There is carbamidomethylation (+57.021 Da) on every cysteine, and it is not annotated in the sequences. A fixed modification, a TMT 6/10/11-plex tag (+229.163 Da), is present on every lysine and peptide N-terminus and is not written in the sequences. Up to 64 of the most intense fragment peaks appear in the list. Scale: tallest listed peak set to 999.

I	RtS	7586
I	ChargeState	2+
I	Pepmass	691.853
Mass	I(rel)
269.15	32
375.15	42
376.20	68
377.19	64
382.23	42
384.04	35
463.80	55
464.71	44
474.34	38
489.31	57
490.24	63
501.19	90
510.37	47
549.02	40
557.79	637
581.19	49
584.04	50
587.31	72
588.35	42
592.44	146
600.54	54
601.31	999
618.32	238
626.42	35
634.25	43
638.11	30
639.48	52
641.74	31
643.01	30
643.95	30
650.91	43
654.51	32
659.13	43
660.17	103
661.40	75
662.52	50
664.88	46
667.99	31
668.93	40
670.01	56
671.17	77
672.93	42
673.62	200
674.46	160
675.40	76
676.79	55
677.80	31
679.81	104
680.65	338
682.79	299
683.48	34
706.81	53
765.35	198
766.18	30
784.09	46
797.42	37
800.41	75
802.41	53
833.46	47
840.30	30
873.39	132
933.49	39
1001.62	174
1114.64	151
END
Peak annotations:
269.15: y2+
382.23: y3+
489.31: b3+
510.37: y4+
618.32: b4+
682.79: parent-H2O++
765.35: y7+
766.18: y7+ 13C
802.41: b6+
873.39: b7+
1001.62: b8+
1114.64: b9+
Ranking: {"TASEPSAQLSY": "confident"}
Theoretical neutral mass: 1381.6928 Da
Bond coverage: 6 of 10
Source protein: Exocyst complex component 4 (Exoc4, Q62824)
Protein positions: 409-419
Taxon: Rattus norvegicus
Precursor neutral mass: 1381.691 Da
Termini: one end was not made by the enzyme
Order not shown by the fragments: T1-S3, P5-S6, S10-Y11

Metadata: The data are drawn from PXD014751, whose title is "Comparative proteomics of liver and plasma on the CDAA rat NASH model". organism=Rattus norvegicus. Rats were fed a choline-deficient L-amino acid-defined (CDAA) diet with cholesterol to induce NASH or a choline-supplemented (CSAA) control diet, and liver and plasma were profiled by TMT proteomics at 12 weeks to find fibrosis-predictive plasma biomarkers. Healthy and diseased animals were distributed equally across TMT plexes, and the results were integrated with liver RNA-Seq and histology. Recorded for this sample: strain: Han Wistar (RjHan:WI); time: 12 weeks on diet; diet: CDAA and CSAA animals mixed in one TMT plex. Proteins were digested with trypsin. MS2 spectra: CID, acquired on Orbitrap Fusion Lumos. Fragments were measured at unit resolution, so match them within 0.5 m/z.